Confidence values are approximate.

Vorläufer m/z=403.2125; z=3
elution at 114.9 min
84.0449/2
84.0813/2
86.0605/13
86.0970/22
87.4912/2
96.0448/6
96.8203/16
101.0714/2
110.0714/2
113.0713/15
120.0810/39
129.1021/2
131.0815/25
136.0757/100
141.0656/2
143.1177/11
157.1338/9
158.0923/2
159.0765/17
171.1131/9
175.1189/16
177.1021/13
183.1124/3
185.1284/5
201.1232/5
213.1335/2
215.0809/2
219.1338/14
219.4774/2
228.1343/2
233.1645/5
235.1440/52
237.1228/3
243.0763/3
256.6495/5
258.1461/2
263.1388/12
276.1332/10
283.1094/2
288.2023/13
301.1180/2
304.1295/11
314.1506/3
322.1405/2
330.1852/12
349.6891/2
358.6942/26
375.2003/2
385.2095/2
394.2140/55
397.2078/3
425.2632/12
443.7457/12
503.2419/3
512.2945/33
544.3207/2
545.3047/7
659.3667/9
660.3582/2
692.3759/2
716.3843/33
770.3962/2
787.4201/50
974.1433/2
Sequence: GTYVAGFSHLR (prob. 99%)
Formula: C55H82N16O15
Calculated mass: 1206.6146 Da
Precursor mass error: +0.9 ppm
Matched intensity: 80%
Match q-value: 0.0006
Measured neutral mass: 1206.616 Da
Cleavage: one end was not made by the enzyme
Matched peaks:
mz,ion
136.0757,immonium Y
394.2140,y7^2
235.1440,int(YV-28)
787.4201,y7
120.0810,immonium F
512.2945,y4
716.3843,y6
358.6942,y6^2
131.0815,a2
86.0970,immonium L/I
159.0765,b2
175.1189,y1
288.2023,y2
263.1388,int(YV)
443.7457,y8^2
425.2632,y3
330.1852,y5^2
143.1177,int(VA-28)
304.1295,b3-18
276.1332,int(AGF)
171.1131,int(VA)
659.3667,y5
256.6495,y4^2
397.2078,prec-18^3
213.1335,y3^2
158.0923,y1-17
385.2095,y7-18^2
110.0714,immonium H
322.1405,b3
228.1343,int(VAG)
141.0656,b2-18
770.3962,y7-17
349.6891,y6-18^2
375.2003,int(VAGF)

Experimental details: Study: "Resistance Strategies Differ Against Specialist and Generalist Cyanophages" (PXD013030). Sample conditions: organism: Synechococcus; treatment: uninfected. The proteins had been digested by trypsin. Fragment spectra were generated by HCD and measured on Q Exactive.